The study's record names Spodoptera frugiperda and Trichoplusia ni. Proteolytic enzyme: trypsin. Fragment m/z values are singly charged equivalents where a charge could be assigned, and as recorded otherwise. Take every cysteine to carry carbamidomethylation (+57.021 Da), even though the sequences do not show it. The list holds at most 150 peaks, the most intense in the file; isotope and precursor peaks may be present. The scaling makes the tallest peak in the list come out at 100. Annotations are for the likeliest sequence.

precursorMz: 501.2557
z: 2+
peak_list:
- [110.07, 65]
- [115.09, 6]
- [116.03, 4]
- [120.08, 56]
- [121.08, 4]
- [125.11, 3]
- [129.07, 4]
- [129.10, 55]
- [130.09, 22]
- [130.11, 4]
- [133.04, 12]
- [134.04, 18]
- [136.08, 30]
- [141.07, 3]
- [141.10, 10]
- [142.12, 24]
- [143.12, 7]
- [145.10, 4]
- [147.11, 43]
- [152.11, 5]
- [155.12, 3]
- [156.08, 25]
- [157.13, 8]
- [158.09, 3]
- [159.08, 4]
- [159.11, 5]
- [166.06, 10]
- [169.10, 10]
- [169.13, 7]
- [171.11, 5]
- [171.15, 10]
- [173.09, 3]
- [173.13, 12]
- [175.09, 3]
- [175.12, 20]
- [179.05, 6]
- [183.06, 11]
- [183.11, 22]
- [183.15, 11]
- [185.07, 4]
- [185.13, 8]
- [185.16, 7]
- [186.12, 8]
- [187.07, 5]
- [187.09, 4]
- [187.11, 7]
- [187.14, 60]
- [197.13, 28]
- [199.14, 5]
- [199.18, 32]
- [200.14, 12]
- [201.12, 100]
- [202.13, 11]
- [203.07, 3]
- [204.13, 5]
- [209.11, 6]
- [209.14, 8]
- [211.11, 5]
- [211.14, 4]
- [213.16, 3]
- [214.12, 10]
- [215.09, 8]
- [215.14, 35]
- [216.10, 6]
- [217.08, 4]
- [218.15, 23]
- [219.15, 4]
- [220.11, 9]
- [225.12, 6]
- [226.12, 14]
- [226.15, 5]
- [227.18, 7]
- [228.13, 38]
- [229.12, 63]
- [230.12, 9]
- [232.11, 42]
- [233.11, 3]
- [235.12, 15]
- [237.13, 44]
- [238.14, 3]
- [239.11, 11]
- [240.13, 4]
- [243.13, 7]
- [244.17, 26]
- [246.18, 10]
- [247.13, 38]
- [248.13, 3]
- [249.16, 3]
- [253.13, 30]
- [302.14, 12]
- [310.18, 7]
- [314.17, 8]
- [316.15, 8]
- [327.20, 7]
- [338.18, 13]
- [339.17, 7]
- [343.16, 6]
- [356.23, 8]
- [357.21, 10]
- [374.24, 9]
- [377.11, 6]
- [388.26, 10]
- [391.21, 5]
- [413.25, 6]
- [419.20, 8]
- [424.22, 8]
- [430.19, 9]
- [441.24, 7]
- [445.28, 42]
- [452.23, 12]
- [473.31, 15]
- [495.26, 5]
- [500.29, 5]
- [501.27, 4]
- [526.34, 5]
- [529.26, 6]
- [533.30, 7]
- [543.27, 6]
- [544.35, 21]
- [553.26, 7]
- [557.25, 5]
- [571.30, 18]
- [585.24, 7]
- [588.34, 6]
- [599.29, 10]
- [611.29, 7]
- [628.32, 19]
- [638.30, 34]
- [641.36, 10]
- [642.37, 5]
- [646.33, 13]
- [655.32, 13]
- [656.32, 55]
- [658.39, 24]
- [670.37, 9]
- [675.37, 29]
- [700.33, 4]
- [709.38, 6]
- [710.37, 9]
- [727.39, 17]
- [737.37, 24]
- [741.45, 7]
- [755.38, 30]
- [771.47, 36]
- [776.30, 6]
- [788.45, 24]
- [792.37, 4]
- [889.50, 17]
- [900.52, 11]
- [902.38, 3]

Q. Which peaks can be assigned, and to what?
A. y1 +D 134.04, y2 +I 247.13, b2 +VH 237.13, b3 +T 338.18, b4 +N 452.23, b5 +F 599.29, b6 +G 656.32, b7 +V 755.38, y1-H2O 116.03, y2-H2O 229.12, b6-H2O 638.30, b7-H2O 737.37, a2 209.14, a5 571.30, a6 628.32, a7 727.39, immonium H 110.07, immonium F 120.08, immonium F iso1 121.08, y2-H2O iso1 230.12, b2 iso1 238.14, y2 iso1 248.13

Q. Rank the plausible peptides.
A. VHTNFGVID
ID confidence: 0.99

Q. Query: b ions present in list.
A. b2, b3, b4, b5, b6 and b7.

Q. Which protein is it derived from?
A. Protein 4.1 homolog isoform X1 (LOC118277426, A0A9R0DGM8, Spodoptera frugiperda), residues 1512 to 1520; number of other genes with the same peptide: 1.

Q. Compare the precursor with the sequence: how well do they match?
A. Compared with the calculated m/z (501.2562), the error amounts to -0.9 ppm.

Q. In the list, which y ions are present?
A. y1 and y2.